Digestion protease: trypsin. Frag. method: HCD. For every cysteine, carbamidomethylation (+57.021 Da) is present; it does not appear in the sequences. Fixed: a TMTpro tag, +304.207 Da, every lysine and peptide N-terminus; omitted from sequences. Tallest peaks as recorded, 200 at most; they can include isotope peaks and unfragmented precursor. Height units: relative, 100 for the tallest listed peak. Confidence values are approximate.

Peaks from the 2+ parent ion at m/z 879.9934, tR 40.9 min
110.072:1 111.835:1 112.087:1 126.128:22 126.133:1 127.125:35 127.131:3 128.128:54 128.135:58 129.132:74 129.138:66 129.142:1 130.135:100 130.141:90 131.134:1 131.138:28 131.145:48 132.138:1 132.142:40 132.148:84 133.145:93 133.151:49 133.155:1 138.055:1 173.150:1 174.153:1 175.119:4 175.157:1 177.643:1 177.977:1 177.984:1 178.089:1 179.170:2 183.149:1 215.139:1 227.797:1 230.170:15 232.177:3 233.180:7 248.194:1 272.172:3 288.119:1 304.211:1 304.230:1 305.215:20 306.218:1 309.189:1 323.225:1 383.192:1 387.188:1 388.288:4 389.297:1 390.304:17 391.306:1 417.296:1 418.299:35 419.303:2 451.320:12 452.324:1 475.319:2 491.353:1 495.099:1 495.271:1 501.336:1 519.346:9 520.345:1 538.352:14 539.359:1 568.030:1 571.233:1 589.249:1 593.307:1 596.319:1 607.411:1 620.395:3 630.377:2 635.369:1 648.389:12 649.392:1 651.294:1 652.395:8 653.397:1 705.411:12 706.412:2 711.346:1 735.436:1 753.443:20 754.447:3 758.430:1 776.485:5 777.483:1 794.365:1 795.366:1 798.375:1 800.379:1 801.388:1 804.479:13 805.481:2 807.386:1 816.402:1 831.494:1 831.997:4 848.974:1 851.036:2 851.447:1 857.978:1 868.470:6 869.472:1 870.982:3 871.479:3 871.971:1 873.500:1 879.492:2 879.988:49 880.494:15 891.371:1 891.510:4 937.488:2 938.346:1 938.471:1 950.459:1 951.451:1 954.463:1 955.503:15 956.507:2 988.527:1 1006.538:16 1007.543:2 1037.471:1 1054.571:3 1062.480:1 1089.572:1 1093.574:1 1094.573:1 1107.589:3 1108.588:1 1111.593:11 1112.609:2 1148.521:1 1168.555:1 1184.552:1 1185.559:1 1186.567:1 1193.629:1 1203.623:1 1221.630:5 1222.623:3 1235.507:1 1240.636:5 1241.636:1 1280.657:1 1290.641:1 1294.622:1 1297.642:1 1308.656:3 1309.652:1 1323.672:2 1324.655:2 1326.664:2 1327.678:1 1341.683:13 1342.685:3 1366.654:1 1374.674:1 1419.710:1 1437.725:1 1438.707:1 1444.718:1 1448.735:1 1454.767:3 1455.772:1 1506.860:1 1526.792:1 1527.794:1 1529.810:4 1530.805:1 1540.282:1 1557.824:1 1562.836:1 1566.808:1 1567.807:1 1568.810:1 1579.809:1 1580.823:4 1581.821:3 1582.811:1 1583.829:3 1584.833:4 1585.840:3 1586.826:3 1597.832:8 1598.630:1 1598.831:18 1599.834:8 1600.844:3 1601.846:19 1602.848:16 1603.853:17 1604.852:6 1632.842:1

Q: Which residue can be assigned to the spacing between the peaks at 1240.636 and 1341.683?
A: A gap of 101.047 fits threonine (T), residue mass 101.048.

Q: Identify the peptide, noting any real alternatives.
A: ITEGVSDTNSK
Posterior probability: 99%
Runners-up: none in contention

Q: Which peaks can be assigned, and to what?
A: 130.135 [reporter]; 133.145 [reporter]; 130.141 [reporter]; 132.148 [reporter]; 129.132 [reporter]; 129.138 [reporter]; 128.135 [reporter]; 128.128 [reporter]; 879.988 [prec^2+]; 133.151 [reporter]; 131.145 [reporter]; 132.142 [reporter]; 418.299 [b1]; 127.125 [reporter]; 131.138 [reporter]; 126.128 [reporter]; 305.215 [intact tag]; 753.443 [y4]; 390.304 [a1]; 1006.538 [b7]; 880.494 [prec^2+ M+1]; 955.503 [y6]; 538.352 [y2]; 804.479 [b5]; 1341.683 [y10]; 648.389 [b3]; 451.320 [y1]; 705.411 [b4]; 1111.593 [y8]; 519.346 [b2]; 652.395 [y3]; 868.470 [y5]; 776.485 [a5]; 1221.630 [b9]; 1240.636 [y9]; 891.510 [b6]; 1107.589 [b8]; 870.982 [prec-H2O^2+]; 1342.685 [y10 M+1]; 1308.656 [b10]; 620.395 [a3]; 1222.623 [b9 M+1]; 1054.571 [y7]; 754.447 [y4 M+1]; 871.479 [prec-H2O^2+ M+1]; 127.131 [reporter]; 956.507 [y6 M+1]; 419.303 [b1 M+1]; 1007.543 [b7 M+1]; 1324.655 [y10-NH3]; 805.481 [b5 M+1]; 630.377 [b3-H2O]; 1323.672 [y10-H2O]; 937.488 [y6-H2O]; 706.412 [b4 M+1]; 938.471 [y6-NH3]; 1309.652 [b10 M+1]; 452.324 [y1 M+1]; 520.345 [y2-H2O]; 129.142 [reporter]; 132.138 [reporter]; 1093.574 [y8-H2O]; 288.119 [internal-TEG]; 869.472 [y5 M+1]; 1241.636 [y9 M+1]; 649.392 [b3 M+1]; 391.306 [a1 M+1]; 133.155 [reporter]; 653.397 [y3 M+1]; 988.527 [b7-H2O]; 491.353 [a2]; 539.359 [y2 M+1]; 735.436 [y4-H2O]; 1193.629 [a9]; 501.336 [b2-H2O]; 1108.588 [b8 M+1]; 1089.572 [b8-H2O]; 1290.641 [b10-H2O]; 126.133 [reporter]; 1094.573 [y8-H2O M+1]; 777.483 [a5 M+1]; 873.500 [b6-H2O]; 851.447 [y5-NH3]; 131.134 [reporter]; 387.188 [internal-TEGV]; 635.369 [y3-NH3]; 1203.623 [b9-H2O]; 306.218 [intact tag M+1]

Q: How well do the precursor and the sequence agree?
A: The calculated m/z equals 879.9901; accordingly, the error equals +3.8 ppm.

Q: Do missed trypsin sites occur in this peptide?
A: No.

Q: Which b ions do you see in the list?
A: b1, b2, b3, b4, b5, b6, b7, b8, b9 and b10.